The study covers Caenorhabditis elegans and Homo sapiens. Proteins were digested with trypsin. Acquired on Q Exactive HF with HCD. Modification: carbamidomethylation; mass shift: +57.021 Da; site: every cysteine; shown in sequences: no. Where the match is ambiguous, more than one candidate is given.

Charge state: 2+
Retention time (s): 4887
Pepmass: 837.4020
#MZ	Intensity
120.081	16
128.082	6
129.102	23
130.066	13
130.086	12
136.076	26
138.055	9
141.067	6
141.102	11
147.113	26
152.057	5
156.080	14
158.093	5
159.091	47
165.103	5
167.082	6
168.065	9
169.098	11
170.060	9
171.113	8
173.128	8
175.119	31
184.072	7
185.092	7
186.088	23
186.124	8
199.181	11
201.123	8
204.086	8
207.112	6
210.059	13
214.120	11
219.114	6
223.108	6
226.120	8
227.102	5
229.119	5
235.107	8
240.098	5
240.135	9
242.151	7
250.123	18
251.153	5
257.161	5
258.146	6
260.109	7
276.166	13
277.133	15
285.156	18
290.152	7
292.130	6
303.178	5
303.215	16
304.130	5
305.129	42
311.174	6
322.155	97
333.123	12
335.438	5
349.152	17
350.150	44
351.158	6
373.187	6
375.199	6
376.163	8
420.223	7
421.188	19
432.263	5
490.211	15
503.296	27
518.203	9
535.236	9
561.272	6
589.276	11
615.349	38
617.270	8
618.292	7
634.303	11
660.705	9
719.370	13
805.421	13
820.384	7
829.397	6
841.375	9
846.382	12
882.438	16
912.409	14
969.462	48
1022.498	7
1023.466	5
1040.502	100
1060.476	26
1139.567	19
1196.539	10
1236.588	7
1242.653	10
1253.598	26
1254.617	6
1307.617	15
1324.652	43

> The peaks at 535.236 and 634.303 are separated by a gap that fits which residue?
The interval measures 99.067 and matches valine (V), residue mass 99.068.

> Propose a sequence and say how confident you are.
WYANVASYTDAERK (high, 99%)

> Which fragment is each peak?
{"129.102": "y1-H2O", "130.086": "y1-NH3", "136.076": "immonium Y", "147.113": "y1", "158.093": "internal-AN-CO", "159.091": "immonium W", "171.113": "internal-VA", "186.088": "internal-AN", "186.124": "internal-NV-CO", "207.112": "internal-YA-CO", "214.120": "internal-NV", "235.107": "internal-YA", "240.135": "internal-VAS-H2O", "258.146": "internal-VAS", "285.156": "internal-ANV", "303.215": "y2", "322.155": "a2", "349.152": "internal-YAN", "350.150": "b2", "421.188": "b3", "432.263": "y3", "503.296": "y4", "518.203": "b4-NH3", "535.236": "b4", "617.270": "b5-NH3", "634.303": "b5", "719.370": "y6", "882.438": "y7", "969.462": "y8", "1022.498": "y9-H2O", "1023.466": "y9-NH3", "1040.502": "y9", "1139.567": "y10", "1236.588": "y11-NH3", "1253.598": "y11", "1307.617": "y12-NH3", "1324.652": "y12"}

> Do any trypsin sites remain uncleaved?
Missed after R13; count 1.

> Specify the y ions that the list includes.
y1, y2, y3, y4, y6, y7, y8, y9, y10, y11 and y12.

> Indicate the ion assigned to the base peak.
The signal at m/z 1040.502 is annotated y9: the last 9 residues (ASYTDAERK), charge 1+.